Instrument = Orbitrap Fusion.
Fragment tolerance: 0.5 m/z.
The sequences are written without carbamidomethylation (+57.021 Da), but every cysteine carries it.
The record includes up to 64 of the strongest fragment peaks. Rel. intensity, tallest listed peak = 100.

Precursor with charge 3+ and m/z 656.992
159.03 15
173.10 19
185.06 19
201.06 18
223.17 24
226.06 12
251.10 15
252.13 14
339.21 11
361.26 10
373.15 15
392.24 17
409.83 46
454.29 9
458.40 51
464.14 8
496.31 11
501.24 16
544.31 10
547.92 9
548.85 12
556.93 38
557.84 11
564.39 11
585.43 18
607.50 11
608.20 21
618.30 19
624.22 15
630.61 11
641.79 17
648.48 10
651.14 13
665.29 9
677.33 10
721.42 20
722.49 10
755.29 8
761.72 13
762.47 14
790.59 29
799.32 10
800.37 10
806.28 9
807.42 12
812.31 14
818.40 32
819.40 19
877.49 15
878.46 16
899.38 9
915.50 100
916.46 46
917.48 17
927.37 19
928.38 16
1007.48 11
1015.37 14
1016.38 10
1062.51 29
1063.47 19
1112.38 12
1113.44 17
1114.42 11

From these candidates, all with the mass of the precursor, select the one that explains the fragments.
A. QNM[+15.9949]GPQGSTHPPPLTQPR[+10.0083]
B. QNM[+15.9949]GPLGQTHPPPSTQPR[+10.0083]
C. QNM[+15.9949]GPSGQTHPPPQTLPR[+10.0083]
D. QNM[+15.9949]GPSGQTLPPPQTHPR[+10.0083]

Answer: C (QNM[+15.9949]GPSGQTHPPPQTLPR[+10.0083]).

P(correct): 0.99
Fragment annotation: 185.06 = y1 | 226.06 = b2-NH3 | 361.26 = y6^2 | 409.83 = y7^2 | 458.40 = y8^2 | 496.31 = y4 | 544.31 = b5 | 641.79 = y11^2 | 651.14 = precursor-H2O^3 | 721.42 = y6 | 722.49 = y6 iso1 | 790.59 = y15^2 | 799.32 = b8-NH3 | 818.40 = y7 | 819.40 = y7 iso1 | 899.38 = b9-H2O | 915.50 = y8 | 916.46 = y8 iso1